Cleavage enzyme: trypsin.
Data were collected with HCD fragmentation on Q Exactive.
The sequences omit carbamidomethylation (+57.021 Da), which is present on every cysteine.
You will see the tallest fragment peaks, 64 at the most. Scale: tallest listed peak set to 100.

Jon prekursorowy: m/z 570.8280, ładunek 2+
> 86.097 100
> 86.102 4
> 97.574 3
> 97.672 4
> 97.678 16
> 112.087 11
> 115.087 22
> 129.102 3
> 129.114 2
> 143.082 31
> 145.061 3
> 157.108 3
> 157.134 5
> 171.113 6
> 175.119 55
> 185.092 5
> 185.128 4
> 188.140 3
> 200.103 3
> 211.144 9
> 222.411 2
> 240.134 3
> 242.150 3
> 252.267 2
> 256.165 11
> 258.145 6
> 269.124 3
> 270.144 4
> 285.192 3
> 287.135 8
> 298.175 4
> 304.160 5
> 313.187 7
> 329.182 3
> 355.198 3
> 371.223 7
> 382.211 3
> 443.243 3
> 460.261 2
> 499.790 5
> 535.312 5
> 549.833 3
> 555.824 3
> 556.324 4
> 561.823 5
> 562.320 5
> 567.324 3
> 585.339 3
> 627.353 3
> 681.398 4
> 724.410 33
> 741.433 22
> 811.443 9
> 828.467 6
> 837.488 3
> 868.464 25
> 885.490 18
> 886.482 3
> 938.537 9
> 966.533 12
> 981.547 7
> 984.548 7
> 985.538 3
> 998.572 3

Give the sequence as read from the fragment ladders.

For the precursor at m/z 570.8280 in charge state 2+, the neutral mass is 1139.641 Da.

y ladder as read from the C-terminus, with water plus a proton (19.018) as the base:
y1 175.119: +156.101 = R
y2 304.160: +129.041 = E
y3 460.261: +156.101 = R
y 741.433: +281.172 = a gap (residues unknown)
y 828.467: +87.034 = S
y 885.490: +57.023 = G
y 998.572: +113.082 = L/I
MH+ - last y ion: 142.08 = a gap consistent with A + A

b series, read from the N-terminus, starting from a proton (1.007):
b2 143.082: +142.075 = a gap consistent with A + A
b3 256.165: +113.083 = L/I
b4 313.187: +57.022 = G
b 681.398: +368.211 = a gap (residues unknown)
b 837.488: +156.090 = R
b 966.533: +129.045 = E
End of the b ladder to MH+ - H2O: 156.11 = R

Result: [142.075 Da]LGS[281.172 Da]RER, incomplete where a mass is shown. Each L may be isoleucine.

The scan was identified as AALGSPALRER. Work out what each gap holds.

142.075 = AA (calculated 142.074)
281.172 = PAL (calculated 281.174)
The whole peptide comes to 1139.641 Da, against 1139.641 measured.

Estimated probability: 99%
What each peak is: 86.097 (immonium L/I), 112.087 (immonium R-NH3), 115.087 (a2), 129.114 (immonium R), 143.082 (b2), 145.061 (internal-GS), 157.108 (y1-H2O), 157.134 (internal-AL-CO), 171.113 (internal-LG), 175.119 (y1), 185.092 (internal-SP), 185.128 (internal-AL), 240.134 (internal-LGS-H2O), 242.150 (internal-ALG), 256.165 (b3), 258.145 (internal-LGS), 285.192 (a4), 287.135 (y2-NH3), 304.160 (y2), 313.187 (b4), 329.182 (internal-ALGS), 355.198 (internal-LGSP), 371.223 (y6^2), 382.211 (b5-H2O), 443.243 (y8^2), 460.261 (y3), 499.790 (y9^2), 535.312 (y10^2), 556.324 (y4-NH3), 561.823 (precursor-H2O^2), 562.320 (precursor-NH3^2), 567.324 (internal-PALRE), 627.353 (y5-NH3), 681.398 (b8), 724.410 (y6-NH3), 741.433 (y6), 811.443 (y7-NH3), 828.467 (y7), 837.488 (b9), 868.464 (y8-NH3), 885.490 (y8), 938.537 (a10), 966.533 (b10), 981.547 (y9-NH3), 998.572 (y9)